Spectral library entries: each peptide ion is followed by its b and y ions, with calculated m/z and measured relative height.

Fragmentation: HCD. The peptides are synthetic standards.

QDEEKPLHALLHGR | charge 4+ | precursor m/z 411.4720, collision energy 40
175.119|64.7% = y1;
185.103|32.4% = y3++;
232.140|57.4% = y2;
268.493|4.1% = y7+++;
369.199|70.8% = y3;
402.235|44.0% = y7++;
482.283|64.6% = y4;
595.367|65.5% = y5;
666.405|100.0% = y6;
803.464|23.0% = y7;
916.548|5.8% = y8

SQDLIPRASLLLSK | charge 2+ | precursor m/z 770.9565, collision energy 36
147.113|41.4% = y1;
216.098|41.4% = b2;
234.145|99.3% = y2;
331.125|100.0% = b3;
347.229|28.5% = y3;
444.209|32.0% = b4;
460.313|8.1% = y4;
484.762|12.5% = b9++;
492.814|4.9% = y9++;
541.304|6.9% = b10++;
557.293|6.3% = b5;
573.397|1.6% = y5;
605.898|9.8% = y11++;
660.429|1.6% = y6;
663.411|1.7% = y12++;
731.466|1.8% = y7;
810.447|1.4% = b7;
881.484|3.6% = b8;
887.567|3.5% = y8;
968.516|19.2% = b9;
984.620|78.2% = y9;
1081.600|55.5% = b10;
1097.704|17.6% = y10;
1194.684|74.9% = b11;
1210.788|11.3% = y11;
1307.768|31.6% = b12;
1325.815|18.4% = y12;
1394.800|7.4% = b13

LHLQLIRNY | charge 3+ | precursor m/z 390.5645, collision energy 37
182.081|10.8% = y1;
251.150|100.0% = b2;
296.124|3.3% = y2;
364.234|50.3% = b3;
452.225|43.8% = y3;
492.293|18.8% = b4;
565.309|36.8% = y4;
678.393|7.9% = y5